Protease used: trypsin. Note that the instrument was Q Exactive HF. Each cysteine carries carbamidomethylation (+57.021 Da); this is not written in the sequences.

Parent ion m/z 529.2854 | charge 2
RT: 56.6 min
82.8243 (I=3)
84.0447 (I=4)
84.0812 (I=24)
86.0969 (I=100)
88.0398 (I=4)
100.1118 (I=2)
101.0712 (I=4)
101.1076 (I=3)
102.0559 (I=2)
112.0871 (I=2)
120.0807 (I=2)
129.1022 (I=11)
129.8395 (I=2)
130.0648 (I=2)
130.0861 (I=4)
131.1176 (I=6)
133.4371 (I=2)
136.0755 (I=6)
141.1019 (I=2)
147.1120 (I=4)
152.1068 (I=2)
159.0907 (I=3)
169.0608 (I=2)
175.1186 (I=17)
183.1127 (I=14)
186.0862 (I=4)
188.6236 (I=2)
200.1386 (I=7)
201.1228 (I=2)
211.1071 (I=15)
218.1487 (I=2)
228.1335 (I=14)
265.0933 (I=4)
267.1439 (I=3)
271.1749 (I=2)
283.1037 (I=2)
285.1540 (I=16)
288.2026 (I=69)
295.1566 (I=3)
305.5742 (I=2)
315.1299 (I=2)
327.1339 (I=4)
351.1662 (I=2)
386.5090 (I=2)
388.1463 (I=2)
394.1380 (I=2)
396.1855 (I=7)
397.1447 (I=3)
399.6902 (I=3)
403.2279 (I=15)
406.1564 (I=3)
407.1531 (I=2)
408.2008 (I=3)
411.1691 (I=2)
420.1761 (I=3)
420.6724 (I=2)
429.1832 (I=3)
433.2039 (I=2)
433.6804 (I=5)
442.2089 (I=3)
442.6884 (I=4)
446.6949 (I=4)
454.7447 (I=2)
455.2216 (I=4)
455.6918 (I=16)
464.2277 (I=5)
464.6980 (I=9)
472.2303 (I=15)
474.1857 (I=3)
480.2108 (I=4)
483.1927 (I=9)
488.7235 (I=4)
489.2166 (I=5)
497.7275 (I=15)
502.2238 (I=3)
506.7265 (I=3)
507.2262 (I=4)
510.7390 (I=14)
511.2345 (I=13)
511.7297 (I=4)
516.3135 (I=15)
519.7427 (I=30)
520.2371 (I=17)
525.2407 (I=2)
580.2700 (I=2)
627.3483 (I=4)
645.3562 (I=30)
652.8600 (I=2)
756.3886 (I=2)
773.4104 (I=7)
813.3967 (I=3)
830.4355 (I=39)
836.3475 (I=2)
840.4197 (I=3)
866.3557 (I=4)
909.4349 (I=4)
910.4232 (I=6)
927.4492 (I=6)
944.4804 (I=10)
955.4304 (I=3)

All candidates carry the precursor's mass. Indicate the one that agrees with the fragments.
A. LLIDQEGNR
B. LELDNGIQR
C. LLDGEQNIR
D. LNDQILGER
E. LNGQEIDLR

Pick E, LNGQEIDLR. The b and y ions that match come to 2 for A, 2 for B, 3 for C, 4 for D and 10 for E.

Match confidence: very strong, 99%
Fragment ions: 84.0447 [Imm-E-H2O] | 86.0969 [Imm-L/I] | 88.0398 [Imm-D] | 101.0712 [Imm-Q] | 102.0559 [Imm-E] | 112.0871 [Imm-R-NH3] | 175.1186 [y1] | 186.0862 [internal GQ] | 200.1386 [a2] | 211.1071 [b2-NH3] | 228.1335 [b2] | 267.1439 [b3-H2O] | 271.1749 [y2-NH3] | 285.1540 [b3] | 288.2026 [y2] | 315.1299 [internal GQE] | 396.1855 [b4-NH3] | 403.2279 [y3] | 464.2277 [y8-NH3²⁺] | 516.3135 [y4] | 627.3483 [y5-H2O] | 645.3562 [y5] | 756.3886 [y6-NH3] | 773.4104 [y6] | 830.4355 [y7] | 927.4492 [y8-NH3] | 944.4804 [y8]